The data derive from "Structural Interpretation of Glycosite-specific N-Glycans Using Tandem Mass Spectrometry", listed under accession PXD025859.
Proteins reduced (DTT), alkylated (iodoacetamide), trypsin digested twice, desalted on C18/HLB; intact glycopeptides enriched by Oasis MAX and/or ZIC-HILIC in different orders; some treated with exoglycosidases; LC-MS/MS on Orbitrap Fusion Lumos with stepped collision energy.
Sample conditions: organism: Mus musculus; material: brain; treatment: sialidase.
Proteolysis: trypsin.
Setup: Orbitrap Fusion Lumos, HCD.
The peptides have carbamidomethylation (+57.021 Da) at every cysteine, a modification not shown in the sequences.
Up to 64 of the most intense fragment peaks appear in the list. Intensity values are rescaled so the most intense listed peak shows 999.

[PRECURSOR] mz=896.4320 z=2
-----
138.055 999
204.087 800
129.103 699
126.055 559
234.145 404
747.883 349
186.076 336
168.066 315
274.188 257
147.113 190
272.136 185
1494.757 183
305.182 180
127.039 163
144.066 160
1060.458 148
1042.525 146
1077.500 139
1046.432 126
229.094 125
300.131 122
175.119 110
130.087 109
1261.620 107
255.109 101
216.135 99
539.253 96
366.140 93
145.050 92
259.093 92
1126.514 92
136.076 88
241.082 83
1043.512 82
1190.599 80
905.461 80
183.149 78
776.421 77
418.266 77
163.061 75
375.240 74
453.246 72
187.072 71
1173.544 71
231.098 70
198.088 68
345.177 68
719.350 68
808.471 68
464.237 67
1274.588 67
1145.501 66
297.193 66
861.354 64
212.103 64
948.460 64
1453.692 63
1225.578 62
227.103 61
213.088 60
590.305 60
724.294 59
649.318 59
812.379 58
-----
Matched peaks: 147.113 y1 +K, 234.145 y2 +S, 464.237 y4 +TQ(deam), 649.318 y6 +NA, 812.379 y7 +Y, 375.240 b3 +KFV, 129.103 y1-H2O, 130.087 y1-NH3, 216.135 y2-H2O, 345.177 y3-H2O, 1126.514 b9-NH3, 136.076 immonium Y
ID: KFVEVM(ox)TEYNATQ(deam)SK (0.90)
Modifications: oxidation on M6 and deamidation on Q13 | Elemental formula: C78H122N18O28S | Share of listed intensity explained: 20% | Bond coverage: 6 of 14 | Observed mass: 1790.849 Da | Stretches of unproven order: K1-V3, E4-E8, N10-A11, T12-Q13